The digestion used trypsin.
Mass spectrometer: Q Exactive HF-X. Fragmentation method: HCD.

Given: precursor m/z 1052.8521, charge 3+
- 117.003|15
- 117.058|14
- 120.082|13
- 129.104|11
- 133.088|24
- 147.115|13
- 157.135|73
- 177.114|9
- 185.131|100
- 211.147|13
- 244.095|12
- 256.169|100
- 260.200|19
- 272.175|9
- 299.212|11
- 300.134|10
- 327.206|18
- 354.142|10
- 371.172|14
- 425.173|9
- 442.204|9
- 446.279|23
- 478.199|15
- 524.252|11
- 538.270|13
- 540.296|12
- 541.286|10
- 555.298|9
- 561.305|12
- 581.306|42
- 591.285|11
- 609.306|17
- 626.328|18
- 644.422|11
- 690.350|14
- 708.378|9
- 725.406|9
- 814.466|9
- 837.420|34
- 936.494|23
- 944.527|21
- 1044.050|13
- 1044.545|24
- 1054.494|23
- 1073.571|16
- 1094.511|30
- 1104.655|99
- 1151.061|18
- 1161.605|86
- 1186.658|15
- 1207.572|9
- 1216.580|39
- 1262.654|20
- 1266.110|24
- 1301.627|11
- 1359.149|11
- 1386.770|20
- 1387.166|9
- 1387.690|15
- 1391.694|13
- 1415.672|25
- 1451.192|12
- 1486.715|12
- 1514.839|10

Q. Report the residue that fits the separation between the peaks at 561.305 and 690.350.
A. Peak-to-peak difference 129.045; matches glutamate (E), residue mass 129.043.

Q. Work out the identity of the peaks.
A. 147.115 -> y(1), 446.279 -> y(4), 561.305 -> y(5), 690.350 -> y(6), 837.420 -> y(7), 936.494 -> y(8), 1161.605 -> y(11), 581.306 -> y(11)^2, 1262.654 -> y(12), 1094.511 -> y(21)^2, 1151.061 -> y(22)^2, 1216.580 -> y(23)^2, 1266.110 -> y(24)^2, 1301.627 -> y(25)^2, 1387.166 -> y(27)^2, 1415.672 -> y(28)^2, 1451.192 -> y(29)^2, 1486.715 -> y(30)^2, 185.131 -> b(2), 256.169 -> b(3), 327.206 -> b(4), 555.298 -> b(7), 626.328 -> b(8), 725.406 -> b(9), 1391.694 -> b(15), 129.104 -> y(1)-H2O, 1207.572 -> y(23)-H2O^2, 538.270 -> b(7)-NH3, 609.306 -> b(8)-NH3, 708.378 -> b(9)-NH3, 157.135 -> a(2), 299.212 -> a(4), 300.134 -> AGGN internal, 120.082 -> imm. F

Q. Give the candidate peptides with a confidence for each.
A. ALAAGGNAVMLGSMFSGTEETPGAVFEDNGKK
Estimated confidence: almost certain, 99%

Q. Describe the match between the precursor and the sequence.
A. m/z calculated: 1052.8374. Resulting error: +14.0 ppm.

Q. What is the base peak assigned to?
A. At m/z 256.169: b(3), corresponding to the first 3 residues (ALA), charge 1+.

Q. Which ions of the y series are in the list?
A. y1, y4, y5, y6, y7, y8, y11, y12, y21, y22, y23, y24, y25, y27, y28, y29 and y30.

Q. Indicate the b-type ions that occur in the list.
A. b2, b3, b4, b7, b8, b9 and b15.